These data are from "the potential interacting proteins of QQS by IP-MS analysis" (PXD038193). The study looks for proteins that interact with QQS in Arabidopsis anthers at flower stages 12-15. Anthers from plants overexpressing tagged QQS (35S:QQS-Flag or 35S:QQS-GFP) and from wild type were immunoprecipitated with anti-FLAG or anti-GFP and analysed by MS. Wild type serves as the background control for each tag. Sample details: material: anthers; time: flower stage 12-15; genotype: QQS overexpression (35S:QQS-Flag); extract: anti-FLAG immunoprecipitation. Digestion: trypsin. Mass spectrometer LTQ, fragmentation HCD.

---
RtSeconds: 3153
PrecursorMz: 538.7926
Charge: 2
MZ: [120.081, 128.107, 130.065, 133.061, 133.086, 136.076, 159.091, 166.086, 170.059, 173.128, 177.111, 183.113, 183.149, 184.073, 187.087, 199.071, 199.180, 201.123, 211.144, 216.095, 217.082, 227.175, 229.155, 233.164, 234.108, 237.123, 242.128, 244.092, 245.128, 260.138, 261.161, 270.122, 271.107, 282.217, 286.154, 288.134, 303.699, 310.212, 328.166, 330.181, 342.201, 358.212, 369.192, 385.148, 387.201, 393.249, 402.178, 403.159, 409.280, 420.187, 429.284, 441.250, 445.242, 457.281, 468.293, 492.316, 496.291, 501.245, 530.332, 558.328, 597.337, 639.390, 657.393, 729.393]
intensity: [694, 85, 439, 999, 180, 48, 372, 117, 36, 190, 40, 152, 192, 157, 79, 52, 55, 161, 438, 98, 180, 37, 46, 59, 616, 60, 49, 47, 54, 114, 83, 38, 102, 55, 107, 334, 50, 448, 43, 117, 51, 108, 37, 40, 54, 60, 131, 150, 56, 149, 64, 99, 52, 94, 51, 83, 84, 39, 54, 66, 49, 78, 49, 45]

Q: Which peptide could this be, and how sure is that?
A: VTFPLVWTN
Confidence in the match: 99%

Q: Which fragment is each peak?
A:
* 133.061 = y1
* 234.108 = y2
* 420.187 = y3
* 729.393 = y6
* 201.123 = b2
* 445.242 = b4
* 558.328 = b5
* 657.393 = b6
* 216.095 = y2-H2O
* 217.082 = y2-NH3
* 402.178 = y3-H2O
* 403.159 = y3-NH3
* 501.245 = y4-H2O
* 183.113 = b2-H2O
* 330.181 = b3-H2O
* 639.390 = b6-H2O
* 173.128 = a2
* 530.332 = a5
* 183.149 = internal PL-CO
* 211.144 = internal PL
* 245.128 = internal FP
* 260.138 = internal WT-CO
* 270.122 = internal WT-H2O
* 286.154 = internal VW
* 288.134 = internal WT
* 310.212 = internal PLV
* 358.212 = internal FPL
* 369.192 = internal VWT-H2O
* 387.201 = internal VWT
* 457.281 = internal FPLV
* 496.291 = internal PLVW
* 597.337 = internal PLVWT
* 120.081 = Imm-F
* 159.091 = Imm-W